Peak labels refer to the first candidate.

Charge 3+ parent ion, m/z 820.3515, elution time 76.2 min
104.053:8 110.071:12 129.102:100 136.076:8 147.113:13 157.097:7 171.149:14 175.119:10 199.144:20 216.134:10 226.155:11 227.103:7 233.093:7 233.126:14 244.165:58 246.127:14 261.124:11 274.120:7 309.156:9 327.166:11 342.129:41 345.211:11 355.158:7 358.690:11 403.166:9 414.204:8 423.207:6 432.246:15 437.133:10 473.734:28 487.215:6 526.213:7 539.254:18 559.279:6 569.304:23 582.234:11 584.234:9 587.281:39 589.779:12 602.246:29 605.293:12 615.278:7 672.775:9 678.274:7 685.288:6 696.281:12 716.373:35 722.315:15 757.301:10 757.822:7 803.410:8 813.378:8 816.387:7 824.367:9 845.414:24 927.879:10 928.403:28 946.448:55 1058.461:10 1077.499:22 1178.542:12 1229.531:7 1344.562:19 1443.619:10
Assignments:
y1 +K 147.113
y2 +P 244.165
y3 +T 345.211
y4 +S 432.246
y5 +H 569.304
y6 +F 716.373
y6²⁺ 358.690
y7 +E 845.414
y7²⁺ 423.207
y8²⁺ +T 473.734
y9 +M 1077.499
y9²⁺ 539.254
y10 +T 1178.542
y10²⁺ 589.779
y16²⁺ 927.879
b5 605.293
b13²⁺ 757.301
y1-H2O 129.102
y2-H2O 226.155
y7-H2O²⁺ 414.204
b3-H2O 327.166
b5-H2O 587.281
b7-H2O 813.378
b8-H2O 928.403
SK internal 216.134
PE internal 227.103
TM internal 233.093
PY-CO internal 233.126
PY internal 261.124
PED internal 342.129
PSC(triox)T internal 437.133
PYPE internal 487.215
PEDPS internal 526.213
PYPED internal 602.246
immonium M 104.053
immonium H 110.071
immonium Y 136.076
Proposed peptide: ESKPYPEDPSC(triox)TMTEFHSTPK
Reliability: 85%
Mods: trioxidation on C11 | Elemental formula: C104H155N25O40S2 | Calculated monoisotopic mass: 2458.0305 Da | Precursor mass error: +0.9 ppm | Intensity explained: 69% | Protein: Aminopeptidase N (Anpep, P97449) | Residues: 253-273 | Neutral mass: 2458.033 Da

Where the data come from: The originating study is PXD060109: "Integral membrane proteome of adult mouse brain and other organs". Sampled organism(s): Mus musculus. Sample details: genotype: wild type; material: intestine; extract: integral membrane fraction (carbonate-extracted); time: adult. The protease used was trypsin.